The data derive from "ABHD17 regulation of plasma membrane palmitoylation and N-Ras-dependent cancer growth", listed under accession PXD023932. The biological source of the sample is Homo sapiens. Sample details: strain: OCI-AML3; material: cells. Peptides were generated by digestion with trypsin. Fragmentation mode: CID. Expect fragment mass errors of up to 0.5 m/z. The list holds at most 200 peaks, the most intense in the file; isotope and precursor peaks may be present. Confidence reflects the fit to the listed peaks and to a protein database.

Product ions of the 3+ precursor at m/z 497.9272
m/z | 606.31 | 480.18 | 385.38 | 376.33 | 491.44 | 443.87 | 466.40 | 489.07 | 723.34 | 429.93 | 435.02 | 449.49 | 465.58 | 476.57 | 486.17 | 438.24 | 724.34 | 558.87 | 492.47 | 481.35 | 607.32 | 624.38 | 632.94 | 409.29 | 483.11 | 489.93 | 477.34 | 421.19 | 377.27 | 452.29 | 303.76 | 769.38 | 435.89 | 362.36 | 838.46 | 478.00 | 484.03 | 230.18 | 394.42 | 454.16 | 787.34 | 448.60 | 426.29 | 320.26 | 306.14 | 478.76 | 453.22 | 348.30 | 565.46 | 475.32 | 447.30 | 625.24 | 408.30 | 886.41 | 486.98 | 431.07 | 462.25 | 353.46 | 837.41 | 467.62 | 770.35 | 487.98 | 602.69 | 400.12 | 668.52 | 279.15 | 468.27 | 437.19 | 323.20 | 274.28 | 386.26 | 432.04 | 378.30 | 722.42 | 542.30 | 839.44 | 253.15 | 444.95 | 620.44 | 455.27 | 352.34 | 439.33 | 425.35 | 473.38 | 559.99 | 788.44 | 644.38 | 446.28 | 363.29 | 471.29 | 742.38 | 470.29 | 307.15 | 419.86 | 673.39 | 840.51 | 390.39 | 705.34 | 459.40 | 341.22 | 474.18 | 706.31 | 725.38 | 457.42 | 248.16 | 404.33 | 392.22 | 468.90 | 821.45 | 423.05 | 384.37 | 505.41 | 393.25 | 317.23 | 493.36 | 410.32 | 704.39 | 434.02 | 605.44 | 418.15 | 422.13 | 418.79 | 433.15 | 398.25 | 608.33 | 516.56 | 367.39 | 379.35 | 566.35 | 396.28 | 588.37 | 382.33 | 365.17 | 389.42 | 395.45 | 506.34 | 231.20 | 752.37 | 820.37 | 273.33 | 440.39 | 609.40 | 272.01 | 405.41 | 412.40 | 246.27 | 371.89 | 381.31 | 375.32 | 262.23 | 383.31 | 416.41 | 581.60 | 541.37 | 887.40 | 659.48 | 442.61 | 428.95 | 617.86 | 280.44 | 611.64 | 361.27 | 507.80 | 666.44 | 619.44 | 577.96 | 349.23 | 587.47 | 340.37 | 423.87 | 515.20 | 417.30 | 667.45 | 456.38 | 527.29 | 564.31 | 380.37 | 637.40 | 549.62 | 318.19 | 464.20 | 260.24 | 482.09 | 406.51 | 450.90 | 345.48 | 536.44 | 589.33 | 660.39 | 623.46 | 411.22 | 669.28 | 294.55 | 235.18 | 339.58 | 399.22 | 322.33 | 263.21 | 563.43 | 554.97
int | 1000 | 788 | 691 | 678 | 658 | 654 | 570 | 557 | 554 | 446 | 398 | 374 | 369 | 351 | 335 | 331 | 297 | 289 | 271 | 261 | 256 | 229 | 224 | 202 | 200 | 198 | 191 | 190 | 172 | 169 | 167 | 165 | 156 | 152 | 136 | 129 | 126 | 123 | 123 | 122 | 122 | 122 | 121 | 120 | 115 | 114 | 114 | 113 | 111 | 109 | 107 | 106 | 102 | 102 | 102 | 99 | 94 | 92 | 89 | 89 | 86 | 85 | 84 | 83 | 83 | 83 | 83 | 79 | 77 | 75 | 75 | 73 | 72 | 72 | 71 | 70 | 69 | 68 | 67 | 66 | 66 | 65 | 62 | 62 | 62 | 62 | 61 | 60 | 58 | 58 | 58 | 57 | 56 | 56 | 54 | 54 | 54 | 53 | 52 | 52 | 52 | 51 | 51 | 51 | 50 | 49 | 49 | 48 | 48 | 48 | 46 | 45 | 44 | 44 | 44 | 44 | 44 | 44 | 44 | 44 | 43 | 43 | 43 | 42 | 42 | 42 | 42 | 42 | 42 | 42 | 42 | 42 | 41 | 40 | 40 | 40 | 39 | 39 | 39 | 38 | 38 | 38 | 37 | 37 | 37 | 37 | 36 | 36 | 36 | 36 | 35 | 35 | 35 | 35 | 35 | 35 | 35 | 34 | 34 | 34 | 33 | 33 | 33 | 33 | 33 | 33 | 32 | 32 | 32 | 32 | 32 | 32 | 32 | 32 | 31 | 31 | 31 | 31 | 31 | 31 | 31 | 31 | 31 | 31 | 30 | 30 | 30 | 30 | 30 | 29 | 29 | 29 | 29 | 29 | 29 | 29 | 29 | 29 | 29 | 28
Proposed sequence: VTHTGQVYDDK(tmt), 99%
Modifications: a TMT 6/10/11-plex tag on K11
Mass error: +2.0 ppm
Matched intensity: 32%
Cleavages seen: 5 of 10
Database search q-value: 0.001
Protein's organism: Homo sapiens
Measured neutral mass: 1490.760 Da
Order taken from the database: V1-Q6
Fragment assignments:
303.76: y3++ or b6-H2O++
320.26: b3-H2O
362.36: b7++
376.33: y1
377.27: y1 iso1
385.38: y4++
435.02: y5++
443.87: b8++
491.44: y2
492.47: y2 iso1
558.87: b10++
606.31: y3
607.32: y3 iso1
624.38: b6
625.24: b6 iso1
723.34: b7
724.34: b7 iso1
769.38: y4
770.35: y4 iso1
886.41: b8
887.40: b8 iso1